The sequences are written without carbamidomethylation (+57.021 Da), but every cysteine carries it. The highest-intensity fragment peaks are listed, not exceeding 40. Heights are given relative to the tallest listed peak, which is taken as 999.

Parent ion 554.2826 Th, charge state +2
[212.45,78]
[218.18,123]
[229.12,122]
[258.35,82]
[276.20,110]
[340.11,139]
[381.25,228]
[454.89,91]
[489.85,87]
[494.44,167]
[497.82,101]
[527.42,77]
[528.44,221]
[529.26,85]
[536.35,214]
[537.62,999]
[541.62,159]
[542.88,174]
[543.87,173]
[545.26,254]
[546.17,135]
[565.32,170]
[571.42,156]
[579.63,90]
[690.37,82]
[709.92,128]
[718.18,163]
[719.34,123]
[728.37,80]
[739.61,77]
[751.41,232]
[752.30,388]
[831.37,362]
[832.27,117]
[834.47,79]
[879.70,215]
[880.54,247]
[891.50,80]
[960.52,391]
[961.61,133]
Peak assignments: 218.18 is y2, 381.25 is y3, 494.44 is y4, 565.32 is y5, 751.41 is y6, 229.12 is b2, 340.11 is b3-NH3, 545.26 is parent-H2O 2+
Peptide call: NNQWALYAK
Match confidence: very strong, 99%
Modified residues: none | Elemental formula: C51H74N14O14 | Precursor error: -0.2 ppm | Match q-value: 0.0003

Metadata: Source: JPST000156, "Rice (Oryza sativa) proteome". In terms of species, the sample is from Oryza sativa. Sample details: material: undifferentiated cultured cells; extract: tryptic digest. Digestion of the proteins employed trypsin. What were the spectra measured on? LTQ Orbitrap. MS2 resolution: low (0.5 m/z tolerance).